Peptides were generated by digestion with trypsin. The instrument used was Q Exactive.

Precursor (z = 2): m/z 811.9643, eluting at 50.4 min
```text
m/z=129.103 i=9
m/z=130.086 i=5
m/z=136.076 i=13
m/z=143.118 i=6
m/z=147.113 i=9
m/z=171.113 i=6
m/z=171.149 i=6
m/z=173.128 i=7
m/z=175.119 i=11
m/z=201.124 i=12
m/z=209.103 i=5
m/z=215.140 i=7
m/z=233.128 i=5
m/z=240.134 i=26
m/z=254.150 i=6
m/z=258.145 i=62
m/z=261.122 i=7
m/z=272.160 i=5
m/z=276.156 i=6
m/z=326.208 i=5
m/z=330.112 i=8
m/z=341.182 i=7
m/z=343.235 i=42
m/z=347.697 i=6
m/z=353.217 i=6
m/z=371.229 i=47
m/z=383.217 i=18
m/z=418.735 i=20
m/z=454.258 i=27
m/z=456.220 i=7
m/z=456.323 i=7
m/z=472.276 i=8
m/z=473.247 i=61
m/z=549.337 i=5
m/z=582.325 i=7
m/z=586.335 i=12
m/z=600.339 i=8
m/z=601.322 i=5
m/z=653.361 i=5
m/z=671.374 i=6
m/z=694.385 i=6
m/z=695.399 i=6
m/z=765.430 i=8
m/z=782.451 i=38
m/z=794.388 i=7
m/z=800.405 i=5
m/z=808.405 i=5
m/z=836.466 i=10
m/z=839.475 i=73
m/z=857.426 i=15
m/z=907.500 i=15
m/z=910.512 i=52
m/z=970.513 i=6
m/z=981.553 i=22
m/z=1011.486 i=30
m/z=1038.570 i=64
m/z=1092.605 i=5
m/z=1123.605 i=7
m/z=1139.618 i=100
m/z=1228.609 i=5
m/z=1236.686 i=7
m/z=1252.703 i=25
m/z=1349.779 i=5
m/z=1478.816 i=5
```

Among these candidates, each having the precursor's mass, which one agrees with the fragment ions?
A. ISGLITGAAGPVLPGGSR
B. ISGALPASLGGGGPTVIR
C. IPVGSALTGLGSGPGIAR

A, namely ISGLITGAAGPVLPGGSR. Counting the matched b and y ions gives 13 for A, 5 for B and 2 for C.

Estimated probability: 0.99
Peak identities: 143.12 internal-GL-CO, 171.11 internal-GL, 173.13 a2, 175.12 y1, 201.12 b2, 215.14 internal-IT, 240.13 b3-H2O, 254.15 internal-GPV, 258.15 b3, 272.16 internal-ITG, 343.24 a4, 353.22 b4-H2O, 371.23 b4, 456.22 y5-NH3, 473.25 y5, 586.34 y6, 765.43 y8-NH3, 782.45 y8, 839.48 y9, 910.51 y10, 981.55 y11, 1038.57 y12, 1139.62 y13, 1252.70 y14